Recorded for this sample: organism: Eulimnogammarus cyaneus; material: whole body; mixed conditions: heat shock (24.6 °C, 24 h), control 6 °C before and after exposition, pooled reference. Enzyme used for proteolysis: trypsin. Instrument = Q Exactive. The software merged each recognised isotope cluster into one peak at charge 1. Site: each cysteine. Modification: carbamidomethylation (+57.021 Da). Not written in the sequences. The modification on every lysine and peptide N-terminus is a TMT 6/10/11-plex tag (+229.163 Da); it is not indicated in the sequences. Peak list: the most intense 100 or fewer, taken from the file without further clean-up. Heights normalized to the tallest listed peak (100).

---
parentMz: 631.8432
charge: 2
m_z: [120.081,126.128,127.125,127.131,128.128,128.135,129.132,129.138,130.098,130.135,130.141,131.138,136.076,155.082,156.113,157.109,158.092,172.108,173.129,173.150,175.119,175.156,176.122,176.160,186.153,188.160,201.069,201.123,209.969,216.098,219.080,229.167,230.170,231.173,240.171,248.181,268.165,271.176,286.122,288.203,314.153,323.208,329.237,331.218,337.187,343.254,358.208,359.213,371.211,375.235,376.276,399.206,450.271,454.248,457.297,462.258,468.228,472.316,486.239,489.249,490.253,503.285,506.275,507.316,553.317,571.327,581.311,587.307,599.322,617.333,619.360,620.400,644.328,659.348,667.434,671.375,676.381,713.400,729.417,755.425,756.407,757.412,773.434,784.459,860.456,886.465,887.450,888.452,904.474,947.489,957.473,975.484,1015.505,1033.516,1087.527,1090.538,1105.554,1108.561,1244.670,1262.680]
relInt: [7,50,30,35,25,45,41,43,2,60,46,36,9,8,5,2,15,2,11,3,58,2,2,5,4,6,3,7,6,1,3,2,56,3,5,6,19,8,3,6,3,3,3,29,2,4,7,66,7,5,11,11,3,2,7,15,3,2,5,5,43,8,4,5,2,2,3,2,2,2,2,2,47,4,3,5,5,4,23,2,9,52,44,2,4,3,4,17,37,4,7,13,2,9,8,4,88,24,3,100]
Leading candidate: EMPGLM[Oxidation]ALR
Conf.: 0.99
PTMs: oxidation on M6
Formula: C51[13C]4H96N13[15N]O15S2
Calculated mass: 1261.6726 Da
Backbone bonds with an ion: 7 of 8
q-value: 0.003
Precursor neutral mass: 1261.672 Da
Residues the ladder does not order: M6-A7
Explained peaks:
| m/z | ion |
|---|---|
| 175.119 | y1 |
| 288.203 | y2 |
| 506.275 | y4 |
| 619.360 | y5 |
| 676.381 | y6 |
| 773.434 | y7 |
| 904.474 | y8 |
| 359.213 | b1 |
| 490.253 | b2 |
| 587.307 | b3 |
| 644.328 | b4 |
| 757.412 | b5 |
| 975.484 | b7 |
| 157.109 | y1-18 |
| 158.092 | y1-17 |
| 271.176 | y2-17 |
| 489.249 | y4-17 |
| 659.348 | y6-17 |
| 756.407 | y7-17 |
| 887.450 | y8-17 |
| 957.473 | b7-18 |
| 331.218 | a1 |
| 462.258 | a2 |
| 729.417 | a5 |
| 947.489 | a7 |
| 1262.680 | prec |
| 155.082 | int. PG |
| 219.080 | int. M[Oxidation]A |
| 268.165 | int. PGL |
| 286.122 | int. MPG |
| 399.206 | int. MPGL |
| 486.239 | int. PGLM[Oxidation]A |
| 599.322 | int. PGLM[Oxidation]AL |
| 230.170 | whole tag |
| 126.128 | tag reporter |
| 127.125 | tag reporter |
| 127.131 | tag reporter |
| 128.128 | tag reporter |
| 128.135 | tag reporter |
| 129.132 | tag reporter |
| 129.138 | tag reporter |
| 130.135 | tag reporter |
| 130.141 | tag reporter |
| 131.138 | tag reporter |
| 176.122 | y1 M+1 |
| 231.173 | whole tag M+1 |